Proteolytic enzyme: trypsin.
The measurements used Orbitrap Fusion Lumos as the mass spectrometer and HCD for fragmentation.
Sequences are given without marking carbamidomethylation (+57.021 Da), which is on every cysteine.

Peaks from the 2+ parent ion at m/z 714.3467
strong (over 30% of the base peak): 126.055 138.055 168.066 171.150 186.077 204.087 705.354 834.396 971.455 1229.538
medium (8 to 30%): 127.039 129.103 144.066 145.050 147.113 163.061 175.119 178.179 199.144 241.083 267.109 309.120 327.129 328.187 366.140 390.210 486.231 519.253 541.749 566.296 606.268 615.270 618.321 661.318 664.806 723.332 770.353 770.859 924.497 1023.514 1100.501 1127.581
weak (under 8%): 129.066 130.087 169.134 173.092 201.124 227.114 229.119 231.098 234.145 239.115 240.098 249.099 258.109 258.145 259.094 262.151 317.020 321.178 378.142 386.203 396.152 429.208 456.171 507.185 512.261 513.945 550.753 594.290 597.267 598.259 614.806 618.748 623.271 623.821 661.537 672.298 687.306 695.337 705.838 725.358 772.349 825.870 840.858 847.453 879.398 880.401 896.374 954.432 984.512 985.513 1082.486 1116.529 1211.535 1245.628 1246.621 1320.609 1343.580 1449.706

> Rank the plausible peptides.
{"VVEEHESVEQSR": 0.99}

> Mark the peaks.
  171.15 a2+
  175.12 y1+
  199.14 b2+
  262.15 y2+
  328.19 b3+
  378.14 internal-EEH-H2O
  390.21 y3+
  396.15 internal-EEH
  486.23 y8++
  519.25 y4+
  541.75 y9-H2O++
  550.75 y9++
  566.30 a5+
  594.29 b5+
  606.27 y10-H2O++
  615.27 y10++
  618.32 y5+
  664.81 y11++
  695.34 a6+
  705.35 y6+
  723.33 b6+
  834.40 y7+
  954.43 y8-NH3+
  971.46 y8+
  1082.49 y9-H2O+
  1100.50 y9+
  1211.54 y10-H2O+
  1229.54 y10+

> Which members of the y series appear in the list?
y1, y2, y3, y4, y5, y6, y7, y8, y9, y10 and y11.

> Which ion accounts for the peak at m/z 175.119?
Peak m/z 175.119 -> y1+: the last residue (R), charge 1+.

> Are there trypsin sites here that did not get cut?
None present.